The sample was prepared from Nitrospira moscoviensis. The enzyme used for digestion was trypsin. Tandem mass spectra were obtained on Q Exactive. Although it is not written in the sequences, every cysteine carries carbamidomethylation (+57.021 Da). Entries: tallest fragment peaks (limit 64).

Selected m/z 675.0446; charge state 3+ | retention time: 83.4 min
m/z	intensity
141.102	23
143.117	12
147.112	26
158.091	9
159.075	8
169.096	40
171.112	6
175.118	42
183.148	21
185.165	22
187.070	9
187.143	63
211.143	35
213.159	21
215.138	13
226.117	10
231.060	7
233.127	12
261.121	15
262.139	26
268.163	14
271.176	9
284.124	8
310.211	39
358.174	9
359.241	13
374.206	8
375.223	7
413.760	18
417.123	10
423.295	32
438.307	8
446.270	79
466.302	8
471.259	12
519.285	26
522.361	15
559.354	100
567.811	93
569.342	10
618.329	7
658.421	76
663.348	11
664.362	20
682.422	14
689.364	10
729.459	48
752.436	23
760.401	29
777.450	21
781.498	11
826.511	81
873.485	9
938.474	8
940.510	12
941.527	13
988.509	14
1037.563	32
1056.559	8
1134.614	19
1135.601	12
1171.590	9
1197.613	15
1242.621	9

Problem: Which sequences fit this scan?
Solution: MKPLVLVADDDPAVLSALR (99%)

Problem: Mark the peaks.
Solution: y1-17 = 158.091, y1 = 175.118, int. PAV = 268.163, y2-17 = 271.176, int. DPA = 284.124, int. PLV = 310.211, y3 = 359.241, y8(2+) = 413.760, int. ADDD = 417.123, int. PLVL = 423.295, int. KPLV = 438.307, y4 = 446.270, int. PLVLV = 522.361, y5 = 559.354, b5 = 569.342, y6 = 658.421, b6 = 682.422, y7 = 729.459, b7 = 781.498, y8 = 826.511, y17-18(2+) = 873.485, y9 = 941.527, y10 = 1056.559, y11 = 1171.590, b11 = 1197.613, y12 = 1242.621
Looks chimeric with: TLPPYLFAAIDK (2+), giving y1 = 147.112, b2 = 215.138, y2 = 262.139, y3 = 375.223, y6 = 664.362, y7 = 777.450, y8 = 940.510, y9 = 1037.563, y10 = 1134.614